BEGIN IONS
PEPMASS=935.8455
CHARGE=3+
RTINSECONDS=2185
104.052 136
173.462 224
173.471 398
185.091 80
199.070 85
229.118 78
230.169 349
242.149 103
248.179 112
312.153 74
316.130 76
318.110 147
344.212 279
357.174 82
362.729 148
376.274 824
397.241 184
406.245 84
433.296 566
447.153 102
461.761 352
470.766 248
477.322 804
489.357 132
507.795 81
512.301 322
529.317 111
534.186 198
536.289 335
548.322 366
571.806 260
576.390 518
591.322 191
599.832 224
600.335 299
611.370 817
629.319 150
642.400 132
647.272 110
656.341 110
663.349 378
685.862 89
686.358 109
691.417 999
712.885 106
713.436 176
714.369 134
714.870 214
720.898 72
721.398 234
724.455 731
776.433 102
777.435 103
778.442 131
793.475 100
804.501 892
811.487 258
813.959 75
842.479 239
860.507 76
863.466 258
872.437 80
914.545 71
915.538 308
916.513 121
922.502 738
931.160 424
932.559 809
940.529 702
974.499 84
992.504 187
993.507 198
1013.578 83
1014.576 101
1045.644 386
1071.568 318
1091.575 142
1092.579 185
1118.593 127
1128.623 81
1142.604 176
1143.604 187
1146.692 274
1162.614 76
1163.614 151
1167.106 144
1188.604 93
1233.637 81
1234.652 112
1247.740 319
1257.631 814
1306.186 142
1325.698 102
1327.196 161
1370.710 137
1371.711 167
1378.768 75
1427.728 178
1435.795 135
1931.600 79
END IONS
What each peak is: {"376.274": "y1 +K[TMT6plex]", "477.322": "y2 +T", "576.390": "y3 +V", "691.417": "y4 +D", "804.501": "y5 +L", "932.559": "y6 +Q", "1045.644": "y7 +L", "1146.692": "y8 +T", "1247.740": "y9 +T", "1378.768": "y10 +M", "1435.795": "y11 +G", "344.212": "b1 +[TMT6plex]-N", "512.301": "b3 +PA", "611.370": "b4 +V", "724.455": "b5 +L", "811.487": "b6 +S", "940.529": "b7 +E", "1071.568": "b8 +M", "1142.604": "b9 +A", "1257.631": "b10 +D", "1370.710": "b11 +L", "1427.728": "b12 +G", "914.545": "y6-H2O", "915.538": "y6-NH3", "793.475": "b6-H2O", "229.118": "DL internal", "242.149": "LQ internal", "318.110": "MAD internal", "357.174": "QLD internal", "447.153": "EMAD internal", "104.052": "Imm-M", "230.169": "intact tag", "1143.604": "b9 M+1", "1371.711": "b11 M+1"}
Candidate peptides:
- [TMT6plex]-NPAVLSEMADLGMTTLQLDVTK[TMT6plex] [confident]
Mods: a TMT 6/10/11-plex tag on the N-terminus and a TMT 6/10/11-plex tag on K22
Calculated mass: 2804.5069 Da
Precursor mass error: +2.8 ppm
Matched intensity: 52%
Bond coverage: 20 of 21
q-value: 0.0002
Organism: Chaetomium thermophilum

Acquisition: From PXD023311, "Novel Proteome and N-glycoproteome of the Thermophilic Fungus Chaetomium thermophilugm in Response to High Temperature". Species sampled: Thermochaetoides thermophila. Conditions of this sample: strain: CGMCC 3.17990; material: mycelium; medium: CCM medium; time: 3 days growth; temperature: 30, 50 and 55 °C mixed in one TMT set; fraction: 10. Protein cleavage by trypsin. Spectra were acquired by HCD fragmentation; the instrument was Q Exactive Plus.